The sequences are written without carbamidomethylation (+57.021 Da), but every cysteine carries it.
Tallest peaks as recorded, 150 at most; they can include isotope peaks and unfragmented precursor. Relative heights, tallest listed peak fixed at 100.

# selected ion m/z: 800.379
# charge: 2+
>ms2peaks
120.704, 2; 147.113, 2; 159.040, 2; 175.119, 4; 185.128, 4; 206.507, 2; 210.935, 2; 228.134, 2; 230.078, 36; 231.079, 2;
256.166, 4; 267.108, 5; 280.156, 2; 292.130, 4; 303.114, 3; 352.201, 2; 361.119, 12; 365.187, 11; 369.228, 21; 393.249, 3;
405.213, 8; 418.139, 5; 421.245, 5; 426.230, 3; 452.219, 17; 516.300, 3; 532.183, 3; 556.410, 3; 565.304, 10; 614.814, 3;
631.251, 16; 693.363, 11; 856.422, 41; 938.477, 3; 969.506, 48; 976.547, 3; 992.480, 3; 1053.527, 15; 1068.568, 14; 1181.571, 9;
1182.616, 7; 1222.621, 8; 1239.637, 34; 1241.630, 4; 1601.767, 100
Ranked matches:
1. (carb)-DAMGNVLYQLSSMK: high, 90%
Chemical formula: C67H110N18O23S2
Calculated monoisotopic mass: 1598.7433 Da
Share of listed intensity explained: 59%
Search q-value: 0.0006
Peak assignments:
147.113 y1
365.187 y3
452.219 y4
565.304 y5
693.363 y6
856.422 y7
969.506 y8
1068.568 y9
1182.616 y10
1239.637 y11
159.040 b1
230.078 b2
361.119 b3
418.139 b4
532.183 b5
631.251 b6
1222.621 y11-NH3
292.130 int YQ
303.114 int MGN
405.213 int LYQ
231.079 b2 M+1

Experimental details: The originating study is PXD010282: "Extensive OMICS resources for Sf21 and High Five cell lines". The study's record names Spodoptera frugiperda and Trichoplusia ni. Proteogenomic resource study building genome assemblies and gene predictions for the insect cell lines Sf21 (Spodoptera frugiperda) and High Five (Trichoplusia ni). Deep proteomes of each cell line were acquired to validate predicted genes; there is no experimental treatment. Conditions of this sample: strain: High Five; material: cells; extract: tryptic peptides, high pH reversed-phase prefractionated; method: MaxQuant Andromeda peak list, HCD FTMS. Proteolytic enzyme: trypsin. Fragment m/z values are singly charged equivalents where a charge could be assigned, and as recorded otherwise.